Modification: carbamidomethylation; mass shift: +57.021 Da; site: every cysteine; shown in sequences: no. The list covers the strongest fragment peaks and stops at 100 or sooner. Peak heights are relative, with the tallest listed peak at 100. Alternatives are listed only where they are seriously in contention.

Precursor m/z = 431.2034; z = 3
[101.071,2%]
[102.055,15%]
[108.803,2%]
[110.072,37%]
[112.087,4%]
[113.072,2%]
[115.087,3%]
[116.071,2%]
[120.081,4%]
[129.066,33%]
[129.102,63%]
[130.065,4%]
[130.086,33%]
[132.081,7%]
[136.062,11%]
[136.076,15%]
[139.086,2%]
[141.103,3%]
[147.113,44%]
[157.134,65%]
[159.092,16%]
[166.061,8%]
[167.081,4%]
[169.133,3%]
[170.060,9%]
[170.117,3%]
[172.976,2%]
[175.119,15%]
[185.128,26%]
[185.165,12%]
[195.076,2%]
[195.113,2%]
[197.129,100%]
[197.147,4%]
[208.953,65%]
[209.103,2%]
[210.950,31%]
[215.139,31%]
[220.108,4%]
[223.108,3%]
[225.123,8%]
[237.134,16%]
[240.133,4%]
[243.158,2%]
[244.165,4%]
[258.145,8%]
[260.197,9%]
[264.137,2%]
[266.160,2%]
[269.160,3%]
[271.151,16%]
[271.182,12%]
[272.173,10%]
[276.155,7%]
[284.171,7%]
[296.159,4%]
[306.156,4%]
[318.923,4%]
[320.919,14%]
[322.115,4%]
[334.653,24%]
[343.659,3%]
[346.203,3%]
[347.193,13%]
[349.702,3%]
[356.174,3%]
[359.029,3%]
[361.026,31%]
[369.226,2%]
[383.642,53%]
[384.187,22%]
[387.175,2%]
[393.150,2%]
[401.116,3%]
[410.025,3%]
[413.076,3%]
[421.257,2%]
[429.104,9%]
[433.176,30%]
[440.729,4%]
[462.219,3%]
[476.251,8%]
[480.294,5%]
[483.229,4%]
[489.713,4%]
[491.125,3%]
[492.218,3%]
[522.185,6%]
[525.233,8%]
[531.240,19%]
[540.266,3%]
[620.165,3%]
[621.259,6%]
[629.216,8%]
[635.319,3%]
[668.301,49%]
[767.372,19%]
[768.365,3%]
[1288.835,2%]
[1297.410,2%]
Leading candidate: EIAIVHS[+79.9663]DAEK (confident)
Mods: phosphorylation on S7; Molecular formula: C52H87N14O22P; Calculated mass: 1290.5857 Da; Precursor error: +2.1 ppm; Explained intensity: 43%; Bond coverage: 9 of 10; Source protein: Pinin (PNN, Q9H307); Protein positions: 341-351
Marked peaks: 102.055 is a1+ | 110.072 is immonium H | 129.102 is y1-H2O+ | 130.086 is y1-NH3+ | 147.113 is y1+ | 215.139 is a2+ | 225.123 is b2-H2O+ | 258.145 is y2-H2O+ | 276.155 is y2+ | 296.159 is b3-H2O+ | 334.653 is y6-H3PO4++ | 347.193 is y3+ | 383.642 is y6++ | 384.187 is y7-H3PO4++ | 421.257 is internal AIVH | 433.176 is y7++ | 440.729 is y8-H3PO4++ | 462.219 is y4+ | 476.251 is y9-H3PO4++ | 489.713 is y8++ | 491.125 is internal HS[+79.9663]DA | 525.233 is y9++ | 531.240 is y5-H3PO4+ | 629.216 is y5+ | 668.301 is y6-H3PO4+ | 767.372 is y7-H3PO4+

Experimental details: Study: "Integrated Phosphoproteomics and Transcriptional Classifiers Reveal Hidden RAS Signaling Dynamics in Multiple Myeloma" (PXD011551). Sample source (organism): Homo sapiens. Conditions of this sample: health: multiple myeloma; strain: AMO-1; extract: phosphopeptide enrichment (Fe3+-IMAC). Enzyme: trypsin. MS instrument: Q Exactive Plus | fragmentation: HCD.